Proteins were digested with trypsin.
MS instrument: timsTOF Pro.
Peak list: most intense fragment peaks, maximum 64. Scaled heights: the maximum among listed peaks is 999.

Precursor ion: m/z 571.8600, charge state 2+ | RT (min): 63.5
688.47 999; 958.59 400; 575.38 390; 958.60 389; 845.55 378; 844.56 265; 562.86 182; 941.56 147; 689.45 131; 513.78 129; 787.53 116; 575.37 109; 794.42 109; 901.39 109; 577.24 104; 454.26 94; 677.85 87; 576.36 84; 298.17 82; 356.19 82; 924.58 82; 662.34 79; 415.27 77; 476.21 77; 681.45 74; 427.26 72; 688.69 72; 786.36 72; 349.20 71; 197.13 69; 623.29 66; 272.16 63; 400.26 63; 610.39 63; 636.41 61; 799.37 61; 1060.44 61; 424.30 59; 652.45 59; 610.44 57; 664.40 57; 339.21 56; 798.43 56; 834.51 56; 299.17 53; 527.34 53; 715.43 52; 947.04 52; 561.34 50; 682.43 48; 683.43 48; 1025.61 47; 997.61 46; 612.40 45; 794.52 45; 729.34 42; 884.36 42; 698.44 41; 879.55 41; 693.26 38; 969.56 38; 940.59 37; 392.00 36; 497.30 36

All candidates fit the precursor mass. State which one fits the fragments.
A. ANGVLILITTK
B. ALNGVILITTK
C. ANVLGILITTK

It is B, ALNGVILITTK. The counts of b and y ions that match are 4 for A, 9 for B and 4 for C.

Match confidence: 99%
Peak identities:
349.20: y3
575.38: y5
688.47: y6
787.53: y7
844.56: y8
958.60: y9
299.17: b3
356.19: b4
681.45: b7
794.52: b8
940.59: y9-18
941.56: y9-17
527.34: y10-18(2+)
664.40: b7-17
562.86: parent-18(2+)